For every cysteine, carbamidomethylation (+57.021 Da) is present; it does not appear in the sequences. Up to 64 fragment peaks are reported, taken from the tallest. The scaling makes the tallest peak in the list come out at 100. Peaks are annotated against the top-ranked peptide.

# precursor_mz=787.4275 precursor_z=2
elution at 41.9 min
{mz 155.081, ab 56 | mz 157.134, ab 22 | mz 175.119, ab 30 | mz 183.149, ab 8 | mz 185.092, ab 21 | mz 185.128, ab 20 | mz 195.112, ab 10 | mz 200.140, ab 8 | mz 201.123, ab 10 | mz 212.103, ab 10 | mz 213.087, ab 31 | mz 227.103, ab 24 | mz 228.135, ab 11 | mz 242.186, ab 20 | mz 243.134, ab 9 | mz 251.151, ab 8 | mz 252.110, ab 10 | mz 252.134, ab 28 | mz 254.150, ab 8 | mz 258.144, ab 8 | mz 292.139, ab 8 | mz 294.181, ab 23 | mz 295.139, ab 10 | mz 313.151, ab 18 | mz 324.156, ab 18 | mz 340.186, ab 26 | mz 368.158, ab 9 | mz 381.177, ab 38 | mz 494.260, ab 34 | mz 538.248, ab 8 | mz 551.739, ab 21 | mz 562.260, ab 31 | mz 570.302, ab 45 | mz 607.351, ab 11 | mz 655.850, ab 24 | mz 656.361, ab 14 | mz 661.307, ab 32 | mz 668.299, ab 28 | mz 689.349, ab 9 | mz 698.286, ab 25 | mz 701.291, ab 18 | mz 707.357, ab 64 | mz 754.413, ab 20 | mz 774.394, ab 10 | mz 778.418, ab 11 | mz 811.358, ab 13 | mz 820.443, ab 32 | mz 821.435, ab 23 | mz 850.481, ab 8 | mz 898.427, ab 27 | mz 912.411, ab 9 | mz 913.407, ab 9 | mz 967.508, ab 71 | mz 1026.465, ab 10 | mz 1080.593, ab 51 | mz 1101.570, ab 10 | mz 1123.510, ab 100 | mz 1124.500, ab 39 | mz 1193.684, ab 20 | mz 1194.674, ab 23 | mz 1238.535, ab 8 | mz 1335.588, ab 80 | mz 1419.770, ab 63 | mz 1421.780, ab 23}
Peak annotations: b(2) 155.08; y(2)-H2O 200.14; y(2)-NH3 201.12; internal-HGG 252.11; b(3) 252.13; internal-PPE 324.16; internal-PEL 340.19; b(4) 381.18; b(5) 494.26; y(6) 570.30; b(6) 607.35; y(7)-H2O 689.35; y(7) 707.36; b(7) 754.41; parent-H2O++ 778.42; y(8) 820.44; y(9) 967.51; y(10) 1080.59; y(11) 1193.68; y(13) 1419.77
Putative IDs:
1. GPPELLFIHGGHTAK (99%)
Modified residues: none
Calculated mass: 1572.8413 Da
Explained intensity: 41%
Order not fixed by the main ion series: G1-P2, G10-K15

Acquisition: Sample species: Homo sapiens. The sample: strain: HEK-293; material: cells; method: Q Exactive shotgun LC-MS/MS. Fragmentation | HCD.